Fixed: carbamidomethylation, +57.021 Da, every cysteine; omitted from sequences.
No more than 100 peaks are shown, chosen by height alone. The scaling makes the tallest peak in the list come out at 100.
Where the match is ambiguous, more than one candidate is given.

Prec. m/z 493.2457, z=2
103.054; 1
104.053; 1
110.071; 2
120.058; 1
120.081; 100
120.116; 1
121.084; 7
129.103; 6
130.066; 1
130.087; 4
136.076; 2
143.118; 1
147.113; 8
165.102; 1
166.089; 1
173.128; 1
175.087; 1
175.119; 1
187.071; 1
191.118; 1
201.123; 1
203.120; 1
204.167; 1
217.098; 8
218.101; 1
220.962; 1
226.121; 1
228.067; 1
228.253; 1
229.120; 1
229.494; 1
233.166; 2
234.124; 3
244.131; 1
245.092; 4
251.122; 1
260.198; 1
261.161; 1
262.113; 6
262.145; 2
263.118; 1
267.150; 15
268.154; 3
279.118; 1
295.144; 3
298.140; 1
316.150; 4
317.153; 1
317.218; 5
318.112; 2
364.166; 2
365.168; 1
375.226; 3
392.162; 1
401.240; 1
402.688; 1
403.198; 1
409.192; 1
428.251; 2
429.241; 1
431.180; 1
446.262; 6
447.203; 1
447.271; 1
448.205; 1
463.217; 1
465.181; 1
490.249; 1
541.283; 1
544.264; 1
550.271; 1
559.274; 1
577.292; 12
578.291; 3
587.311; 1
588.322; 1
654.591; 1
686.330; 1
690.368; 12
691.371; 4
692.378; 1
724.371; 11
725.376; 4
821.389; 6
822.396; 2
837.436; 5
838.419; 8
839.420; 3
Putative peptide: FNFMEGLK (99%)
Formula: C46H68N10O12S
Monoisotopic mass: 984.4739 Da
Error: +3.0 ppm
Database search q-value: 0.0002
Measured neutral mass: 984.477 Da
Explained peaks: immonium M at 104.053, immonium F at 120.081, immonium F 13C at 121.084, y1-H2O at 129.103, y1-NH3 at 130.087, y1 at 147.113, internal-EG at 187.071, a2 at 234.124, b2-NH3 at 245.092, internal-FM-CO at 251.122, y2 at 260.198, internal-FM at 279.118, y3 at 317.218, internal-MEG at 318.112, b3-NH3 at 392.162, b3 at 409.192, y4-H2O at 428.251, y4 at 446.262, internal-FMEG at 465.181, y6 at 724.371, y6 13C at 725.376, y7-NH3 at 821.389, y7-NH3 13C at 822.396, y7 at 838.419, y7 13C at 839.420
Apparently also in the isolation window: FFLSDLDK (2+), giving b2 at 295.144, y3 at 375.226, y4 at 490.249, y6 at 690.368, y7 at 837.436

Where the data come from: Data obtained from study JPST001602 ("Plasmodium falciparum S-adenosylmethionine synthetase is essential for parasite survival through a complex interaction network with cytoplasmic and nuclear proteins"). Recorded for this sample: organism: Plasmodium falciparum; strain: NF54; extract: streptavidin pull-down of biotinylated proteins; method: nanoLC-MS/MS Orbitrap Exploris 480 DDA positive mode. Digested with trypsin. The spectra were recorded with HCD fragmentation.